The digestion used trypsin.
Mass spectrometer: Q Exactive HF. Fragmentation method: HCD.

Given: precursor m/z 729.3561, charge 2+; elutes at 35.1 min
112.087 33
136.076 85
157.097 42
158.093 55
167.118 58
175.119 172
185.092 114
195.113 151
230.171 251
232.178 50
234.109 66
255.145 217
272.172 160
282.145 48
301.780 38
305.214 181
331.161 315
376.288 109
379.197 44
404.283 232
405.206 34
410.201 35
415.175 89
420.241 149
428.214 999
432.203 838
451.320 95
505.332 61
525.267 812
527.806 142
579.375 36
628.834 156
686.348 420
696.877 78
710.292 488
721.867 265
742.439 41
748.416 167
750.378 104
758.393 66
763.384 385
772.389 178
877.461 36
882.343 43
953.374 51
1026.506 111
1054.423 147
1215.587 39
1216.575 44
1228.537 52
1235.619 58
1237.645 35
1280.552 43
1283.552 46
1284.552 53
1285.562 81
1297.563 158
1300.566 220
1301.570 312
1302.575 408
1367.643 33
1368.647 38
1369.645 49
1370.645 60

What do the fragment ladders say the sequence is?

Precursor record: m/z 729.3561 | charge 2+ | neutral mass 1456.698 Da.

y series, read from the C-terminus, starting from water plus a proton (19.018):
y1 175.119: +156.101 = R
y2 272.172: +97.053 = P
y3 432.203: +160.031 = C(+57.02)
y5 710.292: +278.089 = a gap that may be D + Y, or F + M, or M + M(+15.99) (this step gives no order)
y7 882.343: +172.051 = a gap that may be D + G (this step gives no order)
y8 953.374: +71.031 = A
y9 1054.423: +101.049 = T
Remaining mass between the last y ion and MH+: 403.28 = V with the terminal +304.21

b fragments, read from the N-terminus, starting with one proton (1.007):
b1 404.283: +403.276 = V with the terminal +304.21
b2 505.332: +101.049 = T
b(n) 748.416: +243.084 = a gap that may be D + Q, or E + N, or G + W (this step gives no order)
b(n) 1026.506: +278.090 = a gap that may be D + Y, or F + M, or M + M(+15.99) (this step gives no order)
How far from the last b ion to MH+ minus water? 413.19 = an unresolved gap

What the steps support is [+304.2071]-VTA[gap 172.051][gap 278.090]C[+57.0215]PR; they leave the rest open.

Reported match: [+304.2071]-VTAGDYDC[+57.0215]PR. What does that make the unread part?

172.051: GD, 172.048 by calculation
278.090: YD, 278.090 by calculation
Total: 1456.694 Da calculated, 1456.698 Da from the precursor.

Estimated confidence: 99%
Explained peaks:
- y_3, 432.203
- y_5, 710.292
- b_1, 404.283
- y_2-NH3, 255.145
- whole tag, 305.214
- y_1, 175.119
- b_5, 748.416
- y_2, 272.172
- y_9, 1054.423
- b_7, 1026.506
- a_1, 376.288
- y_3-NH3, 415.175
- imm. Y, 136.076
- b_2, 505.332
- y_1-NH3, 158.093
- y_8, 953.374
- y_7, 882.343
- imm. R-NH3, 112.087